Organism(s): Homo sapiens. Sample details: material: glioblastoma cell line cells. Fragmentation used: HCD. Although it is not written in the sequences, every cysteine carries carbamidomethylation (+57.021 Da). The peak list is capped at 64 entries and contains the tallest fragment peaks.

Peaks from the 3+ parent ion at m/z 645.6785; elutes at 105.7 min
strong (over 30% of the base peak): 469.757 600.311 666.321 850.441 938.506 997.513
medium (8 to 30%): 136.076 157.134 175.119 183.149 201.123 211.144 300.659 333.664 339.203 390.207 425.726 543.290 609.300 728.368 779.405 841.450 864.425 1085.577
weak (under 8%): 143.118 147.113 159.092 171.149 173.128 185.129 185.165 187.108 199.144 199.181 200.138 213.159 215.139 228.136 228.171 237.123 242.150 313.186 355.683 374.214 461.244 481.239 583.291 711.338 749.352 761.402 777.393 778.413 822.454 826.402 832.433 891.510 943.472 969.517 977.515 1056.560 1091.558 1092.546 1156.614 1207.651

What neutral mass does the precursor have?
Taking the proton mass 1.00728 off the m/z and then multiplying by 3 gives 1934.014 Da.

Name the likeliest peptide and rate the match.
HQ[Deamidated]TLQGLAFPLQPEAQR
How sure: strong
Could also be: none in contention

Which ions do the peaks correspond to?
mz,ion
175.12,y1
374.21,y3
600.31,y5
300.66,y5 2+
728.37,y6
841.45,y7
938.51,y8
469.76,y8 2+
1085.58,y9
543.29,y9 2+
1156.61,y10
481.24,b4
609.30,b5
666.32,b6
333.66,b6 2+
779.41,b7
390.21,b7 2+
850.44,b8
425.73,b8 2+
997.51,b9
1207.65,b11
711.34,y6-NH3
355.68,y6-H2O 2+
461.24,y8-NH3 2+
761.40,b7-H2O
832.43,b8-H2O
969.52,a9
157.13,LA-CO internal
183.15,PL-CO internal
185.13,LA internal
211.14,PL internal
215.14,TL internal
242.15,LQ internal
339.20,PLQ internal

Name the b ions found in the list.
b4, b5, b6, b7, b8, b9 and b11.

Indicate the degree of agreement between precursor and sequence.
The theoretical m/z is 645.6743, which gives an error of +6.5 ppm.

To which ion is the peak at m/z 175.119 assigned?
The peak at m/z 175.119 is the ion y1, which here means the last residue (R), charge 1+.

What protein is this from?
Twinfilin-2 (TWF2, Q6IBS0), residues 172 to 188.